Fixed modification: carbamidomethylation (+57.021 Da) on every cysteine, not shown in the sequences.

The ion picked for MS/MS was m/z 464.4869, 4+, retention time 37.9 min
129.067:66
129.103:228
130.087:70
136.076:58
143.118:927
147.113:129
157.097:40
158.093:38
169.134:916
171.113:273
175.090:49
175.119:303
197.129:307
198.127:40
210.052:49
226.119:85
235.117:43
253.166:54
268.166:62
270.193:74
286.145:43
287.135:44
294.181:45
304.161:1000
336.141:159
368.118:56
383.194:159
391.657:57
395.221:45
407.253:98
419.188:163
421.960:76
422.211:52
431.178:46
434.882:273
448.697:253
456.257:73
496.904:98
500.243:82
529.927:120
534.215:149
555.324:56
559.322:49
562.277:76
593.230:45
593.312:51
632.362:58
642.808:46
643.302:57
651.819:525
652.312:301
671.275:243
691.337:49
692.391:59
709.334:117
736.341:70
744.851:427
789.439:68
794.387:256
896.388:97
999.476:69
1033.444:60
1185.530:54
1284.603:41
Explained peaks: 175.12 y1, 304.16 y2, 419.19 y3, 534.22 y4, 671.28 y5, 336.14 y5++, 896.39 y7, 448.70 y7++, 1033.44 y8, 651.82 y10++, 434.88 y10+++, 709.33 y11++, 744.85 y12++, 496.90 y12+++, 794.39 y13++, 529.93 y13+++, 562.28 y14+++, 421.96 y14++++, 171.11 b2, 268.17 b3, 158.09 y1-NH3, 287.14 y2-NH3, 391.66 y6-NH3++, 642.81 y10-H2O++, 643.30 y10-NH3++, 736.34 y12-NH3++, 143.12 a2, 169.13 int(VP-CO), 197.13 int(VP), 226.12 int(PQ), 235.12 int(HP), 270.19 int(LR), 368.12 int(HDD), 383.19 int(PVAD), 407.25 int(LRH), 456.26 int(ADLR), 593.23 int(PQHDD), 422.21 y14++++ M+1
ID: AVPVADLRHPQHDDER 0.99
Calculated monoisotopic mass: 1853.9133 Da
Matched intensity: 81%
Bond coverage: 12 of 15
From protein: Cytochrome b-c1 complex subunit Rieske, mitochondrial (isp-1, O44512)
Protein's organism: Caenorhabditis elegans
Measured neutral mass: 1853.918 Da
Order taken from the database: A1-V2, L7-R8, P10-Q11

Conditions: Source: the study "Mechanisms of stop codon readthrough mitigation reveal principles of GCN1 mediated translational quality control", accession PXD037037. Species listed for the study: Caenorhabditis elegans and Homo sapiens. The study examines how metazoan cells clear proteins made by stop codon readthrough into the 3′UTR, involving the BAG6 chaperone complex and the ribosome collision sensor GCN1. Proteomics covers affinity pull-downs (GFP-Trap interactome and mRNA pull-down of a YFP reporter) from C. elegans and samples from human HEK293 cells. Enzyme used for proteolysis: trypsin. Acquisition details: instrument Q Exactive HF, fragmentation HCD.